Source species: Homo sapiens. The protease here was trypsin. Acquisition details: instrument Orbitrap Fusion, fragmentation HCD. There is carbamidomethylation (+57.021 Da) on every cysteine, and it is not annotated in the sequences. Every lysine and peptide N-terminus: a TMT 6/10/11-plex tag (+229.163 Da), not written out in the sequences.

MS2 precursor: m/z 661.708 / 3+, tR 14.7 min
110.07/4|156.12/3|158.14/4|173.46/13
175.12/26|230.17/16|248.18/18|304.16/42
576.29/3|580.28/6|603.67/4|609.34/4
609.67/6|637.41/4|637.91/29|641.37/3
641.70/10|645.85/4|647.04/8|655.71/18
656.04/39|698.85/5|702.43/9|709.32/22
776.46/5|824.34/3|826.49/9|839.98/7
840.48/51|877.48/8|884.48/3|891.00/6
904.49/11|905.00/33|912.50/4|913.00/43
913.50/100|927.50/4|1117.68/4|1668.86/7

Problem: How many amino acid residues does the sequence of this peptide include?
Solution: 10 residues.

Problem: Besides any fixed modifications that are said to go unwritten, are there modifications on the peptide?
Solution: The answer is no.

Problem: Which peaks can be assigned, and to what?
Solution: y1 (175.12), y2 (304.16), y4 (580.28), y5 (709.32), y6 (824.34), y9^2+ (698.85), b5^2+ (637.91), b6^2+ (702.43), b8^2+ (840.48), b9^2+ (905.00), precursor-H2O^3+ (655.71), precursor-NH3^3+ (656.04), tag ion (230.17)

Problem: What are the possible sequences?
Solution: KNTKDEFEER
Match confidence: near certain

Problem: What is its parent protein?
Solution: Eukaryotic translation initiation factor 5B (EIF5B, O60841), residues 781 to 790.

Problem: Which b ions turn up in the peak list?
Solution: b5, b6, b8 and b9.

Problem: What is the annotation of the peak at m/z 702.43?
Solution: m/z 702.43 is assigned as b6^2+, that is, the first 6 residues (KNTKDE), charge 2+.

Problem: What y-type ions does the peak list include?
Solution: y1, y2, y4, y5, y6 and y9.